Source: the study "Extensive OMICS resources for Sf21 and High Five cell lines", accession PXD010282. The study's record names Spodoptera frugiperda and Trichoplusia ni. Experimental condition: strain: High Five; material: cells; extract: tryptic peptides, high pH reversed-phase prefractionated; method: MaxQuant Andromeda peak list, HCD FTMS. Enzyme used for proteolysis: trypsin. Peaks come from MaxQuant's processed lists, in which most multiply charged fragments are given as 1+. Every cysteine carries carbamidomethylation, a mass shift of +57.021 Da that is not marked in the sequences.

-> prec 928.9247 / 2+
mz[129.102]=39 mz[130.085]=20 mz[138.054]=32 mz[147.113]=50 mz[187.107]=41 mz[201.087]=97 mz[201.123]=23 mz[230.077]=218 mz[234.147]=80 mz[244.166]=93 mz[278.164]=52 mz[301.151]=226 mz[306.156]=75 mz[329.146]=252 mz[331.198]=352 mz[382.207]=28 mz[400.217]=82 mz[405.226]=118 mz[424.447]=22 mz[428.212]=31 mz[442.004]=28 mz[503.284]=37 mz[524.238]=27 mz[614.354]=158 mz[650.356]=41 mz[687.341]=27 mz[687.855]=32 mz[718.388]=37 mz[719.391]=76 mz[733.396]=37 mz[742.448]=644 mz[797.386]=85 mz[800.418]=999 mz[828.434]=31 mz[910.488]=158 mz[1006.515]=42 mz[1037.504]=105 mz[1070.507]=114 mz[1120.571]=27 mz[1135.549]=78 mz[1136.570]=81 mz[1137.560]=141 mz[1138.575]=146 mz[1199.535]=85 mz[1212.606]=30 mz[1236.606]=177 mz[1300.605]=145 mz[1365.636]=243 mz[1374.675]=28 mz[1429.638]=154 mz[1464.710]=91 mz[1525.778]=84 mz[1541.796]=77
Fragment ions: {"y1": 147.113, "y4": 503.284, "y5": 650.356, "y6": 797.386, "y7": 910.488, "y8": 1070.507, "y9": 1199.535, "y10": 1300.605, "y11": 1429.638, "b3": 230.077, "b4": 329.146, "b5": 428.212, "y1-H2O": 129.102, "y1-NH3": 130.085, "y9-CH4SO": 1135.549, "y11-CH4SO": 1365.636, "y12-CH4SO": 1464.710, "a4": 301.151, "a5": 400.217}
Suggested sequence: GGDVVETECIM[+15.9949]FDQLK
Confidence in the match: 0.99
Other candidates: none in contention
Chemical formula: C78H125N19O29S2; Mass error: +0.9 ppm; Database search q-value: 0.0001; Protein: Uncharacterized protein LOC113509034 isoform X3 (LOC113509034, A0A7E5X655); Location: 905-920; Taxon: Trichoplusia ni; Precursor neutral mass: 1855.835 Da; Residues whose order the peaks leave open: G1-D3, D13-L15